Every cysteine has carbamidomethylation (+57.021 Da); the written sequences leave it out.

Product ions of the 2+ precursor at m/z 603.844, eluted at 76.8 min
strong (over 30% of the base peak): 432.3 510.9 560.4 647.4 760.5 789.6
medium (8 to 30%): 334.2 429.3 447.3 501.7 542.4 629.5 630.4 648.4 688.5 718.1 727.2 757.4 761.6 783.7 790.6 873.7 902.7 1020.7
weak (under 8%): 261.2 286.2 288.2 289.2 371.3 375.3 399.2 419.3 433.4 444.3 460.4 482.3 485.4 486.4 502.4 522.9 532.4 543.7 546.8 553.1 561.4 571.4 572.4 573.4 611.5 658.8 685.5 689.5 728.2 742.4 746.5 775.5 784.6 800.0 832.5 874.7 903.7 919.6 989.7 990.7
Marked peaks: 288.2 y2; 375.3 y3; 432.3 y4; 647.4 y6; 760.5 y7; 873.7 y8; 1020.7 y9; 510.9 y9^2; 334.2 b3; 447.3 b4; 775.5 b7; 832.5 b8; 919.6 b9; 742.4 y7-18; 429.3 b4-18; 542.4 b5-18; 419.3 a4; 532.4 a5; 560.4 y5 or b5; 433.4 y4 M+1; 648.4 y6 M+1; 761.6 y7 M+1; 874.7 y8 M+1
Best hit: SVFLLSQGSLR
Confidence in the match: confident
Other contenders: n/a
Molecular formula: C54H91N15O16 | Matched intensity: 58% | Bonds covered: 7 of 10 | Source protein: DNA polymerase III subunit gamma/tau (dnaX, Q601S8) | Position in protein: 211-221 | Taxon: Mesomycoplasma hyopneumoniae | Neutral mass: 1205.673 Da

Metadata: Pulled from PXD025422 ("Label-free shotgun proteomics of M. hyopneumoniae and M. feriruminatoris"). The study covers Mesomycoplasma hyopneumoniae 232 and Mycoplasma feriruminatoris. Sample conditions: strain: 232; material: cells; medium: Hayflick medium without glucose with 0.5% sodium pyruvate; time: 48 h growth. The enzyme used for digestion was trypsin. These are CID spectra acquired on LTQ Orbitrap Velos. MS2 resolution: low (0.5 m/z tolerance).